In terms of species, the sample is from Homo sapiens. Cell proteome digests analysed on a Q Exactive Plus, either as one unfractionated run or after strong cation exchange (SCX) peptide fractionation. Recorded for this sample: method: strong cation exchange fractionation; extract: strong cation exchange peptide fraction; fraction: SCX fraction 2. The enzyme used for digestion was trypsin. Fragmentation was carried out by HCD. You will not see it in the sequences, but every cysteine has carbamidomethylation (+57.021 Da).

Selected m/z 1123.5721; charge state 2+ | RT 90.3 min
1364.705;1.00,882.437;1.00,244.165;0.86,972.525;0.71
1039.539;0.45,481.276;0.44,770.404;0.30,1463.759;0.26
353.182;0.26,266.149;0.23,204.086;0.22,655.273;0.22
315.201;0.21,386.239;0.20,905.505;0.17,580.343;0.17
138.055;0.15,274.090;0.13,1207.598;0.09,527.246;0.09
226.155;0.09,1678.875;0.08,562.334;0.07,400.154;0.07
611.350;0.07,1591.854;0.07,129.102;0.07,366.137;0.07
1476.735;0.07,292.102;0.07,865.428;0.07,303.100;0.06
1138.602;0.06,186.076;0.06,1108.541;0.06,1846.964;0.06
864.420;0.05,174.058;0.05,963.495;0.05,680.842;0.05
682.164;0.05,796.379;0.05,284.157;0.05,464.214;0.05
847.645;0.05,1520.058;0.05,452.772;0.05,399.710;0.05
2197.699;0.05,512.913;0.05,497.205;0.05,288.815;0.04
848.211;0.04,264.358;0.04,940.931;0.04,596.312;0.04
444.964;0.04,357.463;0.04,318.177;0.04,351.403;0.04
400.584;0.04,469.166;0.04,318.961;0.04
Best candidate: [Acetyl]-MEPPASKVPEVPTAPATDAAPK
How sure: confident
Runners-up: none
PTMs: acetylation on the N-terminus
Theoretical neutral mass: 2245.1300 Da
Protein: Septin-9 (SEPTIN9, Q9UHD8)
Protein positions: 165-186
Neutral mass: 2245.130 Da
Order taken from the database: A5-S6, P9-E10, P12-A14, P15-D18, P21-K22
Matched peaks: 244.165 y2, 315.201 y3, 386.239 y4, 770.404 y8, 1039.539 y11, 1138.602 y12, 1364.705 y14, 1463.759 y15, 1591.854 y16, 972.525 y20++, 174.058 b1, 303.100 b2, 400.154 b3, 497.205 b4, 655.273 b6, 882.437 b8, 1108.541 b10, 1207.598 b11, 1476.735 b14, 129.102 y1-H2O, 226.155 y2-H2O, 864.420 b8-H2O, 266.149 internal PPA, 353.182 internal PPAS, 481.276 internal PPASK, 527.246 internal PATDAA, 580.343 internal PPASKV